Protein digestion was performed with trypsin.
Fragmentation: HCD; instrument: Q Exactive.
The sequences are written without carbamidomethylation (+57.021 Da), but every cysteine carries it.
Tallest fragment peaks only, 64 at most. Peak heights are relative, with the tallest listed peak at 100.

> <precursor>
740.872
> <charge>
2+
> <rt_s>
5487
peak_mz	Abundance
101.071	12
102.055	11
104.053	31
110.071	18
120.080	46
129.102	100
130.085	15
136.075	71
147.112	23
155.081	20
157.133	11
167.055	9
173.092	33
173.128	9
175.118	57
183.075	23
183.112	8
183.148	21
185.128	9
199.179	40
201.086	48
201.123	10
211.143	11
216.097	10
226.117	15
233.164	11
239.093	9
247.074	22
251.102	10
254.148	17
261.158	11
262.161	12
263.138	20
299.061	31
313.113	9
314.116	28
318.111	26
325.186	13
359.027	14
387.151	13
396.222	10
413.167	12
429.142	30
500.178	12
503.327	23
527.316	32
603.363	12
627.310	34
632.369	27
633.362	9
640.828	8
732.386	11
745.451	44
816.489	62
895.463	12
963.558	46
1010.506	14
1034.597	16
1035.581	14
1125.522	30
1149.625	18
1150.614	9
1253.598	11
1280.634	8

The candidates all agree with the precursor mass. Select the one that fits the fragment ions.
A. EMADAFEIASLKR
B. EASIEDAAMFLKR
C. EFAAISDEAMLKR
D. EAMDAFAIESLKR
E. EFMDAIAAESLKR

D; EAMDAFAIESLKR. Matches among the b and y ions: 6 for A, 3 for B, 1 for C, 10 for D and 3 for E.

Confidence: 99%
Peaks accounted for: a1+ 102.055; M immonium 104.053; F immonium 120.080; internal-AI-CO 157.133; a2+ 173.092; internal-SL-CO 173.128; y1+ 175.118; b2-H2O+ 183.075; internal-SL-H2O 183.112; internal-AI 185.128; b2+ 201.086; internal-SL 201.123; internal-MD 247.074; b3-H2O+ 314.116; internal-AMD 318.111; b4-H2O+ 429.142; b5-H2O+ 500.178; y4+ 503.327; y5+ 632.369; y11++ 640.828; y6+ 745.451; y7+ 816.489; y8+ 963.558; y9+ 1034.597; y10+ 1149.625